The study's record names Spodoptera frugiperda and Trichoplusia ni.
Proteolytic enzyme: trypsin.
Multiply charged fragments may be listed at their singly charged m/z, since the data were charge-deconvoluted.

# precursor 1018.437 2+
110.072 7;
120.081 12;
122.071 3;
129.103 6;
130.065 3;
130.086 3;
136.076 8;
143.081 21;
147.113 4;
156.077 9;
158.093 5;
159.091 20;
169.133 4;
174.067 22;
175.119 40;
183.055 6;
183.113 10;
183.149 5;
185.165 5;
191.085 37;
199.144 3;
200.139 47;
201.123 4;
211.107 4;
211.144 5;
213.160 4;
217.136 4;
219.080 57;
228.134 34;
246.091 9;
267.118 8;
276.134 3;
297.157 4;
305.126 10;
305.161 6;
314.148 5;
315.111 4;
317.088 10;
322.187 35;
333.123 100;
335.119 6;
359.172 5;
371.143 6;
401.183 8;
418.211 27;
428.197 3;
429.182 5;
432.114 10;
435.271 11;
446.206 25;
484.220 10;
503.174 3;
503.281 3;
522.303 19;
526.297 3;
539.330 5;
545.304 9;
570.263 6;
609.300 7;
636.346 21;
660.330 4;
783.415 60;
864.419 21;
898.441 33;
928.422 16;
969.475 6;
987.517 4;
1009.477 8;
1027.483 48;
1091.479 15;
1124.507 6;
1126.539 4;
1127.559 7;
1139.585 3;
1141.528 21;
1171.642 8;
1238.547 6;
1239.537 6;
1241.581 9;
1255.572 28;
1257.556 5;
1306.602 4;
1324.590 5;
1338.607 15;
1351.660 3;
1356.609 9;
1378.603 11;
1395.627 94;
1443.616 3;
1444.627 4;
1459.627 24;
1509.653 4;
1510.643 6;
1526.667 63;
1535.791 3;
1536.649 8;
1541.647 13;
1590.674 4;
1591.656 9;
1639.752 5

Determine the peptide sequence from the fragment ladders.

The precursor at m/z 1018.437, charge 2+, has a neutral mass of 2034.859 Da.

With water plus a proton (19.018) as the starting point, the y ladder from the C-terminus reads:
y1 175.119: +156.101 = R
y2 322.187: +147.068 = F
y3 435.271: +113.084 = L/I
y4 522.303: +87.032 = S
y5 636.346: +114.043 = N
y6 783.415: +147.069 = F
y7 898.441: +115.026 = D
y8 1027.483: +129.042 = E
y9 1141.528: +114.045 = N
y10 1255.572: +114.044 = N
y12 1459.627: +204.055 = tentatively G + M(+15.99), order unknown
y13 1590.674: +131.047 = M
Remaining mass between the last y ion and MH+: 445.19 = an unread stretch

b series, N-terminal end first, starting from the mass of a proton (1.007):
b2 219.080: +218.073 = tentatively A + M(+15.99), or M + S, order unknown
b3 333.123: +114.043 = N
b4 446.206: +113.083 = L/I

The steps fix <gap 218.073>NLM<gap 204.055>NNEDFNSLFR, where a mass stands for residues that they leave open. L is written for L/I.

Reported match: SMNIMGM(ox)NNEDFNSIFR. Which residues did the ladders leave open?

The gap of 218.073 is SM, calculated 218.073.
The gap of 204.055 is GM(ox), calculated 204.057.
Its calculated mass is 2034.860 Da, and the precursor gives 2034.859.

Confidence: 98%
Peak labels: 120.08 = F immonium, 158.09 = y1-NH3, 175.12 = y1, 183.11 = int. SI-H2O, 191.09 = a2, 200.14 = int. NI-CO, 201.12 = int. SI, 219.08 = b2, 228.13 = int. NI, 246.09 = int. MN, 305.13 = a3, 305.16 = y2-NH3, 315.11 = b3-H2O, 322.19 = y2, 333.12 = b3, 359.17 = int. MNI, 418.21 = a4, 428.20 = b4-H2O, 429.18 = b4-NH3, 435.27 = y3, 446.21 = b4, 522.30 = y4, 636.35 = y5, 783.42 = y6, 898.44 = y7, 1009.48 = y8-H2O, 1027.48 = y8, 1124.51 = y9-NH3, 1141.53 = y9, 1238.55 = y10-NH3, 1255.57 = y10, 1338.61 = y11-CH4SO, 1395.63 = y12-CH4SO, 1459.63 = y12, 1526.67 = y13-CH4SO, 1590.67 = y13, 1639.75 = y14-CH4SO